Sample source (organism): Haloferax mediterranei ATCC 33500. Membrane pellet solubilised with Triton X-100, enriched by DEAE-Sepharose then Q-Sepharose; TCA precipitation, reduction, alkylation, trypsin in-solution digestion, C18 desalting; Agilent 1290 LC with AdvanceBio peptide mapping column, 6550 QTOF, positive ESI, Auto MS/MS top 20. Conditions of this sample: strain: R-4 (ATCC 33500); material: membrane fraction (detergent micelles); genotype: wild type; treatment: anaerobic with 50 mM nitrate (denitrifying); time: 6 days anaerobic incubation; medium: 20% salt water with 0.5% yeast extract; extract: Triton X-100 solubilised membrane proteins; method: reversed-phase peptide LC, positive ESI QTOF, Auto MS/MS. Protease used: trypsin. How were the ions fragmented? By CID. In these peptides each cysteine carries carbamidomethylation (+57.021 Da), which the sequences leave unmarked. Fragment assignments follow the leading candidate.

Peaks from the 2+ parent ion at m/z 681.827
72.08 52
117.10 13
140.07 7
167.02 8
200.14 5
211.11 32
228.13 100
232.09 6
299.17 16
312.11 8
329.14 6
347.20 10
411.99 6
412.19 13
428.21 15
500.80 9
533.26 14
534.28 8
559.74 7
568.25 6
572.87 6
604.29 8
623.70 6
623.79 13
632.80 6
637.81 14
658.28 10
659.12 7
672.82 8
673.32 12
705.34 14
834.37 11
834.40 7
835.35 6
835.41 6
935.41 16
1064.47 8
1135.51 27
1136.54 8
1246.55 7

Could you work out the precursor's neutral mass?
(m/z − 1.00728) × 2 = 1361.639 Da.

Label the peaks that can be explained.
72.08 V immonium, 200.14 a2, 211.11 b2-NH3, 228.13 b2, 299.17 b3, 329.14 int QAE, 347.20 y3, 428.21 b4, 533.26 y5, 559.74 y11-NH3²⁺, 604.29 y6, 623.79 y12-NH3²⁺, 672.82 prec-H2O²⁺, 673.32 prec-NH3²⁺, 705.34 y7, 834.40 y8, 1064.47 y10, 1135.51 y11, 1246.55 y12-NH3

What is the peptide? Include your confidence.
VQAETETAGETRA (prob. 99%)

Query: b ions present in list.
b2, b3 and b4.

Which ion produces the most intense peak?
You are looking at b2 at m/z 228.13, which corresponds to the first 2 residues (VQ), charge 1+.

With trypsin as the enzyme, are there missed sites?
1; cleavage was missed after R12.